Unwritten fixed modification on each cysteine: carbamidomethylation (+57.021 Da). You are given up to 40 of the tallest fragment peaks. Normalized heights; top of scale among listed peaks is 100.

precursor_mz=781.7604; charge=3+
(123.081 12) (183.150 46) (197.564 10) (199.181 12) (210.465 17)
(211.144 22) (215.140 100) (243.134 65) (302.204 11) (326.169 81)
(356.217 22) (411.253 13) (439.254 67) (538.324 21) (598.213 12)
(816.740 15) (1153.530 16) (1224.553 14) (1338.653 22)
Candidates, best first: {"EILLPIDIVIADKFDAEAETK": "60%"}
Precursor neutral mass: 2342.259 Da
What each peak is: 215.14 a2, 243.13 b2, 326.17 internal-PID, 356.22 b3, 439.25 internal-LPID, 538.32 internal-PIDIV, 1153.53 y10, 1224.55 y11

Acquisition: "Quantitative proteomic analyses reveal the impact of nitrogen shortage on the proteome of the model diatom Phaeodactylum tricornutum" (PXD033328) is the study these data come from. Sample source (organism): Phaeodactylum tricornutum. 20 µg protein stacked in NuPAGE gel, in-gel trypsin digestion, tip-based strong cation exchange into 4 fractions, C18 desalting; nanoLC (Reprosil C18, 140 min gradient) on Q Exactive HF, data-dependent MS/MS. Conditions of this sample: strain: Pt1 CCMP2561; material: cells; time: 7 days. Proteolysis: trypsin. MS/MS on Q Exactive HF, fragmentation by HCD.